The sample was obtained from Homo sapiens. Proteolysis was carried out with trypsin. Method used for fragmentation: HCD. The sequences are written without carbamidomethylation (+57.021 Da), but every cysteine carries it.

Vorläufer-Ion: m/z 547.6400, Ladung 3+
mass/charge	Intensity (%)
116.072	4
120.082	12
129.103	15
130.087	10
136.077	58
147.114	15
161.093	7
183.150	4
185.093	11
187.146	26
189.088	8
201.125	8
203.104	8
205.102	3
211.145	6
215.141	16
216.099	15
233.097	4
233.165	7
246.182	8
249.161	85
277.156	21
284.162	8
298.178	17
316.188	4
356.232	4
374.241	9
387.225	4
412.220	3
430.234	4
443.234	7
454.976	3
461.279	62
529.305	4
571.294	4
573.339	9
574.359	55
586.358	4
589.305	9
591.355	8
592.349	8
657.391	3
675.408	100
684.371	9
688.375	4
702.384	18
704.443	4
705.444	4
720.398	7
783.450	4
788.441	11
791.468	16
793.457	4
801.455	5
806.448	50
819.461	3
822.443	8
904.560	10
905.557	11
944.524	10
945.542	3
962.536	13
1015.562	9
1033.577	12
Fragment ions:
147.114,y(1)
246.182,y(2)
374.241,y(3)
574.359,y(5)
675.408,y(6)
822.443,y(7)
277.156,b(2)
720.398,b(7)
819.461,b(8)
129.103,y(1)-H2O
130.087,y(1)-NH3
356.232,y(3)-H2O
657.391,y(6)-H2O
702.384,b(7)-H2O
801.455,b(8)-H2O
249.161,a(2)
791.468,a(8)
185.093,int. TT-H2O
187.146,int. IT-CO
201.125,int. LS
203.104,int. TT
215.141,int. IT
216.099,int. SQ
298.178,int. ITT-H2O
316.188,int. ITT
387.225,int. TTIA
430.234,int. TLSQ
136.077,immonium Y
Sequence: YITTIAGVM[Oxidation]TLSQVK
Confidence in the match: probable
Also possible: none
Modifications: oxidation on M9 | Elemental formula: C73H125N17O23S | Calculated monoisotopic mass: 1639.8855 Da | Order not fixed by the main ion series: Y1-I2, T3-G7, L11-S12